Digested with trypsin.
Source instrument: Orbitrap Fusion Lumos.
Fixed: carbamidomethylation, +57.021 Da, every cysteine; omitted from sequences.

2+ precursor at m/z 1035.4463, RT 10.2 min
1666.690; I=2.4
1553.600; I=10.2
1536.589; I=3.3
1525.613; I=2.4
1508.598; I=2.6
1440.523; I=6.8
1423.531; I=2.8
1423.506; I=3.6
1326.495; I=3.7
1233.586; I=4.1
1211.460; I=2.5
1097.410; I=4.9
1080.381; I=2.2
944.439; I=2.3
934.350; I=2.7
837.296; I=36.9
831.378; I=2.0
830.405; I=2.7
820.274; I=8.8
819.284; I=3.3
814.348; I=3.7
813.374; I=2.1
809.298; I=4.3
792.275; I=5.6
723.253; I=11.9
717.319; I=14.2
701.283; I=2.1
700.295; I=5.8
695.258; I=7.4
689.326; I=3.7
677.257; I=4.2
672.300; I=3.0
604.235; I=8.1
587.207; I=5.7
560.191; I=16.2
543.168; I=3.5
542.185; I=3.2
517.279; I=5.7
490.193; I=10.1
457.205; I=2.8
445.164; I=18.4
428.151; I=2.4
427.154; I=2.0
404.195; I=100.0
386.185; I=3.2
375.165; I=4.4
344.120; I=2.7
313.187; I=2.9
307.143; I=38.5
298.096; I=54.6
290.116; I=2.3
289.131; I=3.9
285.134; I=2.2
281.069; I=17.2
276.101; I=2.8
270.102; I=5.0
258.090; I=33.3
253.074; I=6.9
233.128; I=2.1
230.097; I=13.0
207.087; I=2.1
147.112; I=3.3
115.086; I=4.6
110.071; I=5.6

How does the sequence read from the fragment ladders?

Precursor at m/z 1035.4463 and 2+, hence neutral mass 2068.878 Da.

The y-ion series, read from the C-terminus, with a start of 19.018 (water plus a proton):
y1 147.112: +128.094 = K
y2 307.143: +160.031 = C(+57.02)
y3 404.195: +97.052 = P
y4 517.279: +113.084 = L/I
y ion 1233.586: +716.307 = an unassigned stretch
Interval from the last y ion to the full peptide (MH+): 836.30 = an unassigned stretch

b series, reading in from the N-terminus, initial value a proton (1.007):
b2 298.096: +297.089 = a gap (could be C(+57.02) + H, in either order)
b3 445.164: +147.068 = F
b4 560.191: +115.027 = D
b5 723.253: +163.062 = Y
b6 837.296: +114.043 = N
b7 934.350: +97.054 = P
b8 1097.410: +163.060 = Y
b9 1211.460: +114.050 = N
b11 1440.523: +229.063 = a gap (could be D + N, in either order)
b12 1553.600: +113.077 = L/I
b13 1666.690: +113.090 = L/I
(MH+ - H2O) less the final b ion: 385.18 = an unassigned stretch

That gives {297.089}FDYNPYN{229.063}LLPCK; these steps do not settle the rest. L is written for L/I.

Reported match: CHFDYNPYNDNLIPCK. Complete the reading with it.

C(+57.02)H weighs 297.090, for the gap of 297.089.
DN weighs 229.070, for the gap of 229.063.
Whole peptide: calculated 2068.877 Da, measured 2068.878.

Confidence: 0.99
Identified fragments: y1 (147.112); y2 (307.143); y3 (404.195); y4 (517.279); y10 (1233.586); b2 (298.096); b3 (445.164); b4 (560.191); b5 (723.253); b6 (837.296); b7 (934.350); b8 (1097.410); b9 (1211.460); b11 (1440.523); b12 (1553.600); b13 (1666.690); y2-18 (289.131); y2-17 (290.116); y3-18 (386.185); b3-18 (427.154); b4-18 (542.185); b6-18 (819.284); b6-17 (820.274); b8-17 (1080.381); b11-17 (1423.506); b12-17 (1536.589); a2 (270.102); a5 (695.258); a6 (809.298); a12 (1525.613); internal-PC-28 (230.097); internal-PC (258.090); internal-HF (285.134); internal-NDN (344.120); internal-YNP (375.165); internal-NDNL (457.205); internal-DYNP (490.193); internal-PYNDN (604.235); internal-PYNDNL (717.319); imm. H (110.071)